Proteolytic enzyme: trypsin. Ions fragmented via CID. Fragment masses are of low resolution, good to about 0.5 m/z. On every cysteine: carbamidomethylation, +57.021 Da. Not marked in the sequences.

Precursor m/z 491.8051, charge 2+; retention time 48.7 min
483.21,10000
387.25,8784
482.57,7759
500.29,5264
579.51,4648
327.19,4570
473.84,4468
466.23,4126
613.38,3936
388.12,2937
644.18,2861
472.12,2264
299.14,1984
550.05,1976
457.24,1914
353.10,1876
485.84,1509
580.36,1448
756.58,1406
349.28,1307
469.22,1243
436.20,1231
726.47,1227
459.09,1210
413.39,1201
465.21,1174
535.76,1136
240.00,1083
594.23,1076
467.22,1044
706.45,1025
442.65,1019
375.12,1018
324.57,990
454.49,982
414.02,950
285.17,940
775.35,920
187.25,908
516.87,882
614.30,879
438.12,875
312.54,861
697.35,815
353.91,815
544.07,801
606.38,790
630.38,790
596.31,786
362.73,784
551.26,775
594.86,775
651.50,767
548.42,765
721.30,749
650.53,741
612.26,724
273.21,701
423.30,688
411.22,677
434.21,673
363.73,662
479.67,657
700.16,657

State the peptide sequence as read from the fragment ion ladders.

The precursor has m/z 491.8051 and charge 2+, which gives a neutral mass of 981.596 Da.

y series, C-terminal residue first, counted from water plus a proton (19.018):
y ion 387.25: +368.23 = unidentified residues
y ion 500.29: +113.04 = L/I
y ion 613.38: +113.09 = L/I
y ion 726.47: +113.09 = L/I
Last y ion to MH+: 256.13 = maybe K/Q + K/Q

These singly charged ions give only part of the sequence: (256.13 Da)LLL(368.23 Da). Read L as L or I.

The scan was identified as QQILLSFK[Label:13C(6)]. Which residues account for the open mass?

Gap 256.13 -> QQ (256.117)
Gap 368.23 -> SFK[Label:13C(6)] (368.216)
Whole peptide: calculated 981.595 Da, measured 981.596.

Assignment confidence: high
Interpreted peaks:
387.25 y3
500.29 y4
613.38 y5
726.47 y6
240.00 b2-17
353.10 b3-17
465.21 b4-18
466.23 b4-17
482.57 p-18(2+)
388.12 y3 13C
467.22 b4-17 13C
614.30 y5 13C